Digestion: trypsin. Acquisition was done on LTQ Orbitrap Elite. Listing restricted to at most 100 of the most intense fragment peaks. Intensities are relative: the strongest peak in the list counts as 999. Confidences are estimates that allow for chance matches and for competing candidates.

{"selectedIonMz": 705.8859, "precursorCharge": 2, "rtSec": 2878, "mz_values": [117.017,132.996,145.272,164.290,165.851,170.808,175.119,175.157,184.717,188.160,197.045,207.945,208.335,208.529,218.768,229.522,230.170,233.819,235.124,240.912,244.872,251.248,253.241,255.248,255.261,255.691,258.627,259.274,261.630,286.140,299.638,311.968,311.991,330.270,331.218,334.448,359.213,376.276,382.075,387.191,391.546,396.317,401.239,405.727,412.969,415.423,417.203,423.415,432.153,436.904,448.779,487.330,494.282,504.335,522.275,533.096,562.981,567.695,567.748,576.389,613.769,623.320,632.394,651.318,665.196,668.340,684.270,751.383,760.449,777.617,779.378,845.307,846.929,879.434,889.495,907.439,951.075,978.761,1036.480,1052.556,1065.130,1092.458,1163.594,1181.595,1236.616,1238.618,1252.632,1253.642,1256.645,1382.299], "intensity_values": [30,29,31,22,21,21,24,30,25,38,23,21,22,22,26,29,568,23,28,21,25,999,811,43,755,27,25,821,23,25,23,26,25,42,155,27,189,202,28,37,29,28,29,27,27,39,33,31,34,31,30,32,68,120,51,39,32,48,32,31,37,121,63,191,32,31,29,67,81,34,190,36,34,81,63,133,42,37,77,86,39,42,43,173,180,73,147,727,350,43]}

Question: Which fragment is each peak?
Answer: intact tag (230.170) | y1 (376.276) | b3 (651.318) | b4 (779.378) | b1 (359.213) | a1 (331.218) | b5 (907.439) | a3 (623.320) | y2 (504.335) | y6 (1052.556) | y4 (760.449) | a2 (494.282) | a4 (751.383) | y5 (889.495) | y3 (632.394) | b2 (522.275)

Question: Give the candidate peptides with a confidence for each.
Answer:
1) (+229.16)-EYEQQQK(+229.16) (prob. 99%)

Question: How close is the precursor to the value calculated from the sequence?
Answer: Theoretical m/z = 705.8851, thus error = +1.1 ppm.

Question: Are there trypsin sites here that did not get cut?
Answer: No.

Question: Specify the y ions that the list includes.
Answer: y1, y2, y3, y4, y5 and y6.

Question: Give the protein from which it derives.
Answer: Cilia- and flagella-associated protein 44 (MGAL_10B009366, A0A8B6HGZ8), residues 1193 to 1199.